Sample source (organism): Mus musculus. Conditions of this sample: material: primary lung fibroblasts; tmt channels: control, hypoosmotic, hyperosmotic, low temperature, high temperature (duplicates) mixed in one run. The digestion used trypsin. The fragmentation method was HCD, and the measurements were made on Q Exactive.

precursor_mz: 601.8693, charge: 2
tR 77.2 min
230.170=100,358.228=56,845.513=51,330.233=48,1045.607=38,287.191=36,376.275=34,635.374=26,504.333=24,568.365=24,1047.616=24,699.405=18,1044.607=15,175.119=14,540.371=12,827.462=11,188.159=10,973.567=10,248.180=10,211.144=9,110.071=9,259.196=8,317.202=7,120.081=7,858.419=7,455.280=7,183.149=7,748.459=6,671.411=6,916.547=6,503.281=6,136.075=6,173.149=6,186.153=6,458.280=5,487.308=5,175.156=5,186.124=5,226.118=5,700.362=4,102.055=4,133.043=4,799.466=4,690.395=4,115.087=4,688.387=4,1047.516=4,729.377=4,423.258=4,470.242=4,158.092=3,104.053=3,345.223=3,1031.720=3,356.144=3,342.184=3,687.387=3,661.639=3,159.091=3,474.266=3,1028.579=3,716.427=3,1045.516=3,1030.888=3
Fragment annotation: 230.170 (intact tag) | 358.228 (b2) | 845.513 (y5) | 330.233 (a2) | 287.191 (b1) | 376.275 (y1) | 635.374 (y3) | 504.333 (y2) | 568.365 (b4) | 699.405 (b5) | 540.371 (a4) | 827.462 (b6) | 211.144 (int PL) | 259.196 (a1) | 455.280 (b3) | 183.149 (int PL-CO) | 748.459 (y4) | 671.411 (a5) | 916.547 (y6) | 487.308 (y2-NH3) | 799.466 (a6) | 423.258 (y5²⁺) | 470.242 (int PLMQ) | 104.053 (immonium M) | 342.184 (int PLM)
ID: (tmt)-GAPLMQK(tmt)
Reliability: 99%
Molecular formula: C48[13C]8H97N11[15N]2O13S; Monoisotopic mass: 1201.7259 Da; Mass error: -1.5 ppm; Intensity explained: 66%; Bond coverage: 6 of 6; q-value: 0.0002; Source protein: Catenin delta-1 (Ctnnd1, P30999); Precursor neutral mass: 1201.724 Da